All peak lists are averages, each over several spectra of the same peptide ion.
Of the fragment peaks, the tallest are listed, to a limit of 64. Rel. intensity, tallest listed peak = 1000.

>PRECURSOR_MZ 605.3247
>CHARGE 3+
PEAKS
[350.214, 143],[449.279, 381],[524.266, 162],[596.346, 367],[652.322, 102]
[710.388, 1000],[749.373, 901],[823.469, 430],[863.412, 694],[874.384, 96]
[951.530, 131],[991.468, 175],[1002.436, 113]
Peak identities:
350.21 b(3)
449.28 b(4)
524.27 y(4)
596.35 b(5)
652.32 y(5)
710.39 b(6)
749.37 y(6)
823.47 b(7)
863.41 y(7)
951.53 b(8)
991.47 y(8)
Best match: HLVVFNLQNPQTEFK - high, 99%
Mods: none | Elemental formula: C84H128N22O23 | Calculated monoisotopic mass: 1812.9523 Da | Backbone bonds with an ion: 9 of 14 | Stretches of unproven order: H1-V3, T12-K15

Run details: Biological source: Zea mays. Fragmentation technique: CID.